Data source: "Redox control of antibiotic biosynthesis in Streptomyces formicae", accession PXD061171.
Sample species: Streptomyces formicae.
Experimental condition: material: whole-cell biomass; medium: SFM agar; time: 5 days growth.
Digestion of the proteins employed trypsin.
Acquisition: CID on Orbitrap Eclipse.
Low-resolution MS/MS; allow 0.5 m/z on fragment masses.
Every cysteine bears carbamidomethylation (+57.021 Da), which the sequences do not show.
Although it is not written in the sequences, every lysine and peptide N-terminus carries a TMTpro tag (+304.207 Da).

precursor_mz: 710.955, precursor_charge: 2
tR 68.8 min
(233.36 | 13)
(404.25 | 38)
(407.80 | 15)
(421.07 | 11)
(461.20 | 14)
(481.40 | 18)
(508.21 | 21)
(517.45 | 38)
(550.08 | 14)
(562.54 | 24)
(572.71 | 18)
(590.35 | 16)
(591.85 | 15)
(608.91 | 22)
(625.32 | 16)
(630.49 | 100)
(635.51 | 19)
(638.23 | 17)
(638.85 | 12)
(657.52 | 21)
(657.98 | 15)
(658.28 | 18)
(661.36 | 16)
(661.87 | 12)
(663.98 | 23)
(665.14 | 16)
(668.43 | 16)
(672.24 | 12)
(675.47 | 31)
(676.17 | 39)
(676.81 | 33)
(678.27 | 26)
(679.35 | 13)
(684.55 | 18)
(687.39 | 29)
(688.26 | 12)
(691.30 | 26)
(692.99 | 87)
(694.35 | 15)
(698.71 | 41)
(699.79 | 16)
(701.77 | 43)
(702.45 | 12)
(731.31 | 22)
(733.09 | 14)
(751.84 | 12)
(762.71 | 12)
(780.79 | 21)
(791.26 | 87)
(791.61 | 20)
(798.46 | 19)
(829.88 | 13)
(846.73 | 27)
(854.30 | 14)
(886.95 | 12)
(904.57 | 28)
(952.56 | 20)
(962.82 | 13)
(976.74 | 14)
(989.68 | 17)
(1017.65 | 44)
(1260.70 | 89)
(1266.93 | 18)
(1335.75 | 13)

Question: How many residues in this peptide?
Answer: Length: 8 residues.

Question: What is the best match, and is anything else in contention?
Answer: VILPADGK 0.99

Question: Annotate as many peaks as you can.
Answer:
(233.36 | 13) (unknown)
(404.25 | 38) (b1)
(407.80 | 15) (unknown)
(421.07 | 11) (unknown)
(461.20 | 14) (unknown)
(481.40 | 18) (unknown)
(508.21 | 21) (y2)
(517.45 | 38) (b2)
(550.08 | 14) (unknown)
(562.54 | 24) (unknown)
(572.71 | 18) (unknown)
(590.35 | 16) (unknown)
(591.85 | 15) (unknown)
(608.91 | 22) (unknown)
(625.32 | 16) (unknown)
(630.49 | 100) (b3)
(635.51 | 19) (unknown)
(638.23 | 17) (unknown)
(638.85 | 12) (unknown)
(657.52 | 21) (unknown)
(657.98 | 15) (unknown)
(658.28 | 18) (unknown)
(661.36 | 16) (unknown)
(661.87 | 12) (unknown)
(663.98 | 23) (unknown)
(665.14 | 16) (unknown)
(668.43 | 16) (unknown)
(672.24 | 12) (unknown)
(675.47 | 31) (unknown)
(676.17 | 39) (unknown)
(676.81 | 33) (unknown)
(678.27 | 26) (unknown)
(679.35 | 13) (unknown)
(684.55 | 18) (unknown)
(687.39 | 29) (unknown)
(688.26 | 12) (unknown)
(691.30 | 26) (unknown)
(692.99 | 87) (unknown)
(694.35 | 15) (y4)
(698.71 | 41) (unknown)
(699.79 | 16) (unknown)
(701.77 | 43) (precursor-H2O++)
(702.45 | 12) (unknown)
(731.31 | 22) (unknown)
(733.09 | 14) (unknown)
(751.84 | 12) (unknown)
(762.71 | 12) (unknown)
(780.79 | 21) (unknown)
(791.26 | 87) (y5)
(791.61 | 20) (unknown)
(798.46 | 19) (b5)
(829.88 | 13) (unknown)
(846.73 | 27) (unknown)
(854.30 | 14) (unknown)
(886.95 | 12) (unknown)
(904.57 | 28) (y6)
(952.56 | 20) (b7-H2O)
(962.82 | 13) (unknown)
(976.74 | 14) (unknown)
(989.68 | 17) (unknown)
(1017.65 | 44) (y7)
(1260.70 | 89) (unknown)
(1266.93 | 18) (unknown)
(1335.75 | 13) (unknown)

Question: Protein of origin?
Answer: Substrate-binding domain-containing protein (J4032_13730, A0ABY3WIN3), residues 115 to 122; it is shared, with other genes numbering 1.

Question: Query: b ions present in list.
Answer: b1, b2, b3 and b5.

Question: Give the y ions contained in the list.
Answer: y2, y4, y5, y6 and y7.

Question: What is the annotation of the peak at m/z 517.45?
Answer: That's b2 at m/z 517.45, in other words the first 2 residues (VI), charge 1+.